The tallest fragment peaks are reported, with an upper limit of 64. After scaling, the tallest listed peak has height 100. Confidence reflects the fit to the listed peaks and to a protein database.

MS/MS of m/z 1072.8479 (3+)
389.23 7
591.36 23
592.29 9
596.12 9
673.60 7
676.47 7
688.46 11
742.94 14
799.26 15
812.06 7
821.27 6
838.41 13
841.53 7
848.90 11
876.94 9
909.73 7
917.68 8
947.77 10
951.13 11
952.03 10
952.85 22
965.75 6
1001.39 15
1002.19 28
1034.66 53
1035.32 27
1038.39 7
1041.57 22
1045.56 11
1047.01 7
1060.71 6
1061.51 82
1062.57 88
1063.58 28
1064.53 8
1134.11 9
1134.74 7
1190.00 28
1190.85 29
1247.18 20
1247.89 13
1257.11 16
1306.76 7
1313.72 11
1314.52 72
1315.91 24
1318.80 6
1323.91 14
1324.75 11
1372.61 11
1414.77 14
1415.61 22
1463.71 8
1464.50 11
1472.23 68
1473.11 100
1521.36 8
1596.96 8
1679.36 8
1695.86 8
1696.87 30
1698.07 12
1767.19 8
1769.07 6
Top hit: DVMQNHLLQMLC[Carbamidomethyl]LVAMEKPASTN[Deamidated]SDDVR 80%
What each peak is:
- y3, 389.23
- y5, 591.36
- y10, 1062.57
- y11²⁺, 596.12
- y17²⁺, 947.77
- y21²⁺, 1190.00
- y24²⁺, 1372.61
- y27³⁺, 1034.66
- b7, 838.41
- b11, 1323.91
- b13, 1596.96
- b13²⁺, 799.26
- b14, 1695.86
- b14²⁺, 848.90
- b15, 1767.19
- b23²⁺, 1313.72
- b25²⁺, 1414.77
- b26²⁺, 1472.23
- y6-H2O, 688.46
- y10-NH3, 1045.56
- y19-H2O²⁺, 1060.71
- b9-H2O, 1061.51
- y5 iso1, 592.29
- y10 iso1, 1063.58
- b11 iso1, 1324.75

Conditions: organism=Homo sapiens. The proteins had been digested by trypsin. Mass spectrometer LTQ Orbitrap, fragmentation CID. Expect fragment mass errors of up to 0.5 m/z.